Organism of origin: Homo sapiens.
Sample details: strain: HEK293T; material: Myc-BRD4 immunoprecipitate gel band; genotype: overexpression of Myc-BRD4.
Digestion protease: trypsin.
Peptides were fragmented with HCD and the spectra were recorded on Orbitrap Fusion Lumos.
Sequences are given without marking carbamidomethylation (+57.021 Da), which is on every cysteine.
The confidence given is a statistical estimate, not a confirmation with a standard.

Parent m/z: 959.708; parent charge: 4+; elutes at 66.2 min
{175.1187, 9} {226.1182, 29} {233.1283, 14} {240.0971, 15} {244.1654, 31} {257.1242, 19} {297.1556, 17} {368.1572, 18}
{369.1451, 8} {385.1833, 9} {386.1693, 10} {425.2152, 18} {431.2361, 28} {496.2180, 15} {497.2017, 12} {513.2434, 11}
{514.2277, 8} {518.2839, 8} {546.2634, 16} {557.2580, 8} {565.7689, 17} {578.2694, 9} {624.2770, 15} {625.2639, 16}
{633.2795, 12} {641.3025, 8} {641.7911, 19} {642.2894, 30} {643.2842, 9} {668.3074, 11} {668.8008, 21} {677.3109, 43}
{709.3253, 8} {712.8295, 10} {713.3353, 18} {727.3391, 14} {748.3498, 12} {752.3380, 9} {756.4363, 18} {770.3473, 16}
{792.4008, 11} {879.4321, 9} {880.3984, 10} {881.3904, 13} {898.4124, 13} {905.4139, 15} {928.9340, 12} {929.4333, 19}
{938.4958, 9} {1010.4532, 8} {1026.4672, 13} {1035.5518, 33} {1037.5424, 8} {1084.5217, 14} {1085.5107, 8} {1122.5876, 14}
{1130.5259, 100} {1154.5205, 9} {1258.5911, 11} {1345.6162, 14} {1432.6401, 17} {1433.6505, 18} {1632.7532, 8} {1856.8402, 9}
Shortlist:
* QEQQQQQQQQAAAVAAAATPQAQSSQPQS[+27.9949]MLDQQR | 0.85
Elemental formula: C154H251N53O60S | Explained intensity: 62% | Protein match: Bromodomain-containing protein 4 (BRD4, O60885) | Residues: 1291-1325 | Species: Homo sapiens | Precursor neutral mass: 3834.803 Da | Order not shown by the fragments: Q1-Q3, Q10-T19, Q21-Q23, P27-Q28, S29-L31
Peak assignments: 175.12 y(1)+, 226.12 internal PQ, 240.10 b(2)-H2O+, 257.12 internal QQ, 297.16 internal PQA, 368.16 b(3)-H2O+, 369.15 b(3)-NH3+, 385.18 internal QQQ, 386.17 b(3)+, 425.22 internal PQAQ, 431.24 y(3)+, 496.22 b(4)-H2O+, 497.20 b(4)-NH3+, 513.24 internal QQQQ, 514.23 b(4)+, 546.26 y(4)+, 557.26 y(9)-NH3++, 565.77 y(9)++, 624.28 b(5)-H2O+, 625.26 b(5)-NH3+, 642.29 b(5)+, 752.34 b(6)-H2O+, 770.35 b(6)+, 880.40 y(15)++, 881.39 b(7)-NH3+, 898.41 b(7)+, 905.41 y(7)+, 928.93 y(16)++, 929.43 y(16)++ 13C, 1026.47 b(8)+, 1130.53 y(9)+, 1154.52 b(9)+, 1258.59 y(10)+, 1345.62 y(11)+, 1432.64 y(12)+, 1433.65 y(12)+ 13C, 1856.84 y(16)+